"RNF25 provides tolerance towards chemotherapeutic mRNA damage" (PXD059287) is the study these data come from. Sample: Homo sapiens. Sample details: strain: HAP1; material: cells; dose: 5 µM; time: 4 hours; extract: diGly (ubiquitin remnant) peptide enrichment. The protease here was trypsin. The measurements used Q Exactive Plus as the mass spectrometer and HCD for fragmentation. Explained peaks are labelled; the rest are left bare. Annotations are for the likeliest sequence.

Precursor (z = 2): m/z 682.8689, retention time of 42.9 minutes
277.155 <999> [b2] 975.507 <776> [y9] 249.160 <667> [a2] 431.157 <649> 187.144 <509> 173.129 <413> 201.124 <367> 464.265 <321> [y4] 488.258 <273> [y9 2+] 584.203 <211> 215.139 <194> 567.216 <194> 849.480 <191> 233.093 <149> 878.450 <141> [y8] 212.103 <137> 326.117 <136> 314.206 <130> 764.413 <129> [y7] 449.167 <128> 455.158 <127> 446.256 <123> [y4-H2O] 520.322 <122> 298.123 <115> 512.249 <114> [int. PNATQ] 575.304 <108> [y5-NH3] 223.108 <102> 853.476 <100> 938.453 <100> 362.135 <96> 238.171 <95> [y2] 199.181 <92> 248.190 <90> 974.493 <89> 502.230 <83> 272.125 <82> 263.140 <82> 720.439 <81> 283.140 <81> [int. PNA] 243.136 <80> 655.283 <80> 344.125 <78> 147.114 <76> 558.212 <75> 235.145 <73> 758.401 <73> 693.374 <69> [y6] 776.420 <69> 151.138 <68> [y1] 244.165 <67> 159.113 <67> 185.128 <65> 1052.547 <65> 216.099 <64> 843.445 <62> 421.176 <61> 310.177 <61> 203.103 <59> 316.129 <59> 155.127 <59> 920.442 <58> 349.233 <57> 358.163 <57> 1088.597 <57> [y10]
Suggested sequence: YLIPNATQPESK[+4.0251]
Confidence: high
Next best: none close
Calculated monoisotopic mass: 1363.7285 Da
Mass error: -3.9 ppm
Share of listed intensity explained: 39%
Bond coverage: 8 of 11
From protein: 14-3-3 protein beta/alpha (YWHAB, P31946)
Protein positions: 106-117
Protein's organism: Homo sapiens